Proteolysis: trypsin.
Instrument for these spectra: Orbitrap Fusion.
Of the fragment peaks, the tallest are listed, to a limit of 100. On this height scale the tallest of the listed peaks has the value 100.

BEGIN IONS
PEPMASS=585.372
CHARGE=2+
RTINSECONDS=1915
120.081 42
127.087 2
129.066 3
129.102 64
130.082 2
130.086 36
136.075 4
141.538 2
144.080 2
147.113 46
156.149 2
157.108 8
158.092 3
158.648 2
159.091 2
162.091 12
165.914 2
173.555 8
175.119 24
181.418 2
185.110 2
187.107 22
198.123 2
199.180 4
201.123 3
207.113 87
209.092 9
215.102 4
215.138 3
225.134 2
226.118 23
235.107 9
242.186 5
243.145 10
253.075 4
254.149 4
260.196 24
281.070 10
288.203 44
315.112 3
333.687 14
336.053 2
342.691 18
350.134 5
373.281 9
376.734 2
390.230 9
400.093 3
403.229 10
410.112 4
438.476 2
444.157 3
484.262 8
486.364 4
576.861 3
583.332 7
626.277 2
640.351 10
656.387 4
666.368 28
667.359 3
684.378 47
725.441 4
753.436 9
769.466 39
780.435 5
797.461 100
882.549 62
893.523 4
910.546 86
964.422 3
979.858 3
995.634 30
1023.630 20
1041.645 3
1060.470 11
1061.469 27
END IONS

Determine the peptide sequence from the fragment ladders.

The precursor at m/z 585.372, charge 2+, has a neutral mass of 1168.729 Da.

Take water plus a proton (19.018) as the start and read the y series from the C-terminus:
y1 147.113: +128.095 = K
y2 260.196: +113.083 = L/I
y3 373.281: +113.085 = L/I
y4 486.364: +113.083 = L/I
Going from the last y ion to the whole peptide (MH+): 683.37 = a stretch that the mass alone does not identify

b series, N-terminal residue first, counted from a proton (1.007):
b ion 484.262: +483.255 = a stretch that the mass alone does not identify
b ion 583.332: +99.070 = V
b ion 684.378: +101.046 = T
b ion 797.461: +113.083 = L/I
b ion 910.546: +113.085 = L/I
b ion 1023.630: +113.084 = L/I
Whole peptide (MH+, less water) minus the last b ion: 128.10 = K

From these steps alone: [gap 483.255]VTLLLK. Mass does not tell L from I, so L stands for either.

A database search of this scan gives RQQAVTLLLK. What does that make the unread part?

The gap of 483.255 is RQQA, calculated 483.255.
Peptide mass: 1168.729 Da (calculated).

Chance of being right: 99%
Fragment assignments: b_7 = 797.46, b_8 = 910.55, y_1-H2O = 129.10, a_8 = 882.55, b_6 = 684.38, y_1 = 147.11, a_7 = 769.47, y_1-NH3 = 130.09, a_9 = 995.63, b_6-H2O = 666.37, y_2 = 260.20, b_9 = 1023.63, b_6^2 = 342.69, b_6-H2O^2 = 333.69, y_3 = 373.28, b_7-H2O^2 = 390.23, b_4 = 484.26, b_5 = 583.33, b_7-NH3 = 780.44, y_2-H2O = 242.19, a_6 = 656.39, b_8-NH3 = 893.52, y_4 = 486.36, prec-NH3^2 = 576.86, internal TL = 215.14, internal VT = 201.12